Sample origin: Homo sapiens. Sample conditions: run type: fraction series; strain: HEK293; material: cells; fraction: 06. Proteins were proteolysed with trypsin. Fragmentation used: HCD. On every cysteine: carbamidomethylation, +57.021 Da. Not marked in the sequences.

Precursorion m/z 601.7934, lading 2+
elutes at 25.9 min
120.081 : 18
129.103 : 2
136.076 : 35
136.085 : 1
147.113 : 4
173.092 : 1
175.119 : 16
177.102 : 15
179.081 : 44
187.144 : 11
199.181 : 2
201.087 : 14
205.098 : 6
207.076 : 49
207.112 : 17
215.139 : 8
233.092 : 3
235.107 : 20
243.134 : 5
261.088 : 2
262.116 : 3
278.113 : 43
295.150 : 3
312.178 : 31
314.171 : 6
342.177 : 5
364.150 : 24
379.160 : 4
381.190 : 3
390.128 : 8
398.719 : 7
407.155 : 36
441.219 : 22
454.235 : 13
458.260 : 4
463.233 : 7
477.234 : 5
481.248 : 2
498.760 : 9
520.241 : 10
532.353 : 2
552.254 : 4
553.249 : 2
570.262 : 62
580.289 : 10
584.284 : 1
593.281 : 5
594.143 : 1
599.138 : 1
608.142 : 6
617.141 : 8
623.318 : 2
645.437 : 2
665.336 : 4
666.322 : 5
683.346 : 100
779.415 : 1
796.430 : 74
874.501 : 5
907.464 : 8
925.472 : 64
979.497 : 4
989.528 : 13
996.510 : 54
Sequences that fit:
1) [Carbamyl]-YAELLEEHR, firm
PTMs: carbamylation on the N-terminus | Theoretical neutral mass: 1201.5728 Da | Matched intensity: 77% | Source protein: Alpha-taxilin (TXLNA, P40222) | Protein positions: 196-204 | Species: Homo sapiens | Precursor neutral mass: 1201.572 Da
Matched peaks: immonium Y (136.08); AE-28 internal (173.09); y1 (175.12); a1 (179.08); AE internal (201.09); b1 (207.08); EL-28 internal (215.14); EL internal (243.13); b2 (278.11); y2-17 (295.15); y2 (312.18); AEL internal (314.17); y5^2 (342.18); a3 (379.16); y6^2 (398.72); b3 (407.16); y3 (441.22); y7-18^2 (454.24); y8^2 (498.76); b4 (520.24); y4-18 (552.25); y4 (570.26); p-17^2 (593.28); y5-18 (665.34); y5-17 (666.32); y5 (683.35); y6 (796.43); y7-18 (907.46); y7 (925.47); y8 (996.51)